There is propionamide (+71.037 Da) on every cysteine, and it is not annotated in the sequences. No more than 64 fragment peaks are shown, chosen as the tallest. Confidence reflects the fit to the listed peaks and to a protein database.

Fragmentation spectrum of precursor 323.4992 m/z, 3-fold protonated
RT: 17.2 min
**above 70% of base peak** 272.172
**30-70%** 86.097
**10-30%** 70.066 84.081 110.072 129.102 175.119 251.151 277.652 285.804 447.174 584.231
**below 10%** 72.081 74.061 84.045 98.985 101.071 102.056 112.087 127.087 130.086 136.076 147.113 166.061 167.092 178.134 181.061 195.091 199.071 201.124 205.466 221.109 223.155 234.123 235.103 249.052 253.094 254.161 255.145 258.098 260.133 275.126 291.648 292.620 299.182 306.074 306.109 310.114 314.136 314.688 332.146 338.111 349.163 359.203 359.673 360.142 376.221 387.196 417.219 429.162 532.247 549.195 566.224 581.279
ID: LHHGHDPR (0.99)
PTMs: none
Theoretical neutral mass: 967.4736 Da
Precursor mass error: +2.2 ppm
Bonds covered: 6 of 7
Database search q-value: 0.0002
Protein match: Protein PRRC2A (PRRC2A, P48634)
Protein's organism: Homo sapiens
Neutral mass: 967.476 Da
Order not shown by the fragments: G4-H5
Interpreted peaks: y1 = 175.12, y2 = 272.17, y3 = 387.20, y5 = 581.28, y6++ = 359.67, y7+++ = 285.80, b2 = 251.15, b5++ = 291.65, b6++ = 349.16, y2-H2O = 254.16, y2-NH3 = 255.15, a2 = 223.16, internal HD = 253.09, internal HH = 275.13, internal GHD = 310.11, internal HHG = 332.15, internal HGHD = 447.17, imm. P = 70.07, imm. L/I = 86.10, imm. H = 110.07, imm. R-NH3 = 112.09

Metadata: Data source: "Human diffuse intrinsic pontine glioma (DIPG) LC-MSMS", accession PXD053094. Organism(s): Homo sapiens. Whole-cell lysates of DIPG cells immunoprecipitated with anti-Flag affinity gel, eluates run on SDS-PAGE, Coomassie-stained bands excised, in-gel digested and analysed by LC-MS/MS on a Q Exactive HF; database search against human UniProt at 1% FDR. The digesting enzyme was trypsin. Which instrument and fragmentation? Q Exactive HF and HCD.